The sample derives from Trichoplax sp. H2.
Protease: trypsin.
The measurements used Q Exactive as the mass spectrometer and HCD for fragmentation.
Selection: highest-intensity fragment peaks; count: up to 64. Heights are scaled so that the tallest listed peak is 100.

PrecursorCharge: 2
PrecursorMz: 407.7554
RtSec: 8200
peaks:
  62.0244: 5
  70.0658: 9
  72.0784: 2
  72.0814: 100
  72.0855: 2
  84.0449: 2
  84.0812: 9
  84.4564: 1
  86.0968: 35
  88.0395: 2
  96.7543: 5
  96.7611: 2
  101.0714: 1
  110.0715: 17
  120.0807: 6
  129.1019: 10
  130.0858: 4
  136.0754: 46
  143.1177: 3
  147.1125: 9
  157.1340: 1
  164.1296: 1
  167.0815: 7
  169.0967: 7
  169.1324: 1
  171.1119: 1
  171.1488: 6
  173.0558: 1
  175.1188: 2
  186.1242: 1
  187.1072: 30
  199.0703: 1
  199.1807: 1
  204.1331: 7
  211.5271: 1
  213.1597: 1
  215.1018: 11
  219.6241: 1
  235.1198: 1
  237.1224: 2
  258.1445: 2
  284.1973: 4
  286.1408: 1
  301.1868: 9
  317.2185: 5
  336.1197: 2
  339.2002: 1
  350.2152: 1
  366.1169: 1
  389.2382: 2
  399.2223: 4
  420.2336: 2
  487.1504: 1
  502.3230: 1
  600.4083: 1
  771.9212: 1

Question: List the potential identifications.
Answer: VDGLLIGK (confidence 90%)

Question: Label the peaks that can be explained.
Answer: 147.1125 y1; 204.1331 y2; 317.2185 y3; 600.4083 y6; 215.1018 b2; 129.1019 y1-H2O; 130.0858 y1-NH3; 186.1242 y2-H2O; 187.1072 a2; 143.1177 int(GL-CO); 171.1119 int(GL); 173.0558 int(DG); 284.1973 int(GLL); 286.1408 int(DGL); 399.2223 int(DGLL); 72.0814 imm V; 84.0812 imm K-NH3; 86.0968 imm L/I; 88.0395 imm D

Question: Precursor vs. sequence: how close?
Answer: Referenced to the computed m/z of 407.7553, the error is +0.3 ppm.

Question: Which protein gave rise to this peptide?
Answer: MPN domain-containing protein (TRIADDRAFT_29978, B3S6U6, Trichoplax adhaerens), residues 28 to 35.